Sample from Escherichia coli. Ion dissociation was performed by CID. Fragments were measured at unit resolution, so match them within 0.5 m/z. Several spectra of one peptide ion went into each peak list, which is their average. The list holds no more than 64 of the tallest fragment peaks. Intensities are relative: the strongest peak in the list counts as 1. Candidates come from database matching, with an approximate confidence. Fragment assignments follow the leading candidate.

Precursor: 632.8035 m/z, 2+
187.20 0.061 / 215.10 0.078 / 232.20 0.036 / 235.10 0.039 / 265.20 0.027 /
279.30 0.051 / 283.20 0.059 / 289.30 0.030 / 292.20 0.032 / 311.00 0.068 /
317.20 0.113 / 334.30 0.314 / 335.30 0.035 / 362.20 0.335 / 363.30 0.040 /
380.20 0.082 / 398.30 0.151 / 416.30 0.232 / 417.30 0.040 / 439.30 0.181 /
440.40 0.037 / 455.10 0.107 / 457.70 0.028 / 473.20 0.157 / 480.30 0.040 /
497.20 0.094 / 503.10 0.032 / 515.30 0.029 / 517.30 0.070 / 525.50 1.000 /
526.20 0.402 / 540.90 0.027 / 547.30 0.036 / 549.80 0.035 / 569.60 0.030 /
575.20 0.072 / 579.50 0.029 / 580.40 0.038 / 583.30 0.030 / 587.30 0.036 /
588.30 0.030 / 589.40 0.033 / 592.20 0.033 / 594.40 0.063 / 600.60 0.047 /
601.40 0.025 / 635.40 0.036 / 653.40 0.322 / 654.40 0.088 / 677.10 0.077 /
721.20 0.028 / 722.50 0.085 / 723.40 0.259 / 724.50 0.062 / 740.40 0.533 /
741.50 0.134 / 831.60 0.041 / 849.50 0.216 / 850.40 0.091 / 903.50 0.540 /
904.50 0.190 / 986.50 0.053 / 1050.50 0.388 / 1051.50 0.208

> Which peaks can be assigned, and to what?
279.30,y(2)+ +PY
416.30,y(3)+ +H
515.30,y(4)+ +V
740.40,y(6)+ +QP
903.50,y(7)+ +Y
1050.50,y(8)+ +F
526.20,y(8)++
215.10,b(2)+ +DV
362.20,b(3)+ +F
653.40,b(5)+ +YQ
849.50,b(7)+ +PV
986.50,b(8)+ +H
398.30,y(3)-H2O+
594.40,y(5)-H2O+
723.40,y(6)-NH3+
635.40,b(5)-H2O+
187.20,a(2)+
334.30,a(3)+
497.20,a(4)+ or y(4)-H2O+
722.50,a(6)+ or y(6)-H2O+
363.30,b(3)+ 13C
417.30,y(3)+ 13C
654.40,b(5)+ 13C
724.50,y(6)-NH3+ 13C
741.50,y(6)+ 13C
850.40,b(7)+ 13C
904.50,y(7)+ 13C
1051.50,y(8)+ 13C

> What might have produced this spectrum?
DVFYQPVHPY, confident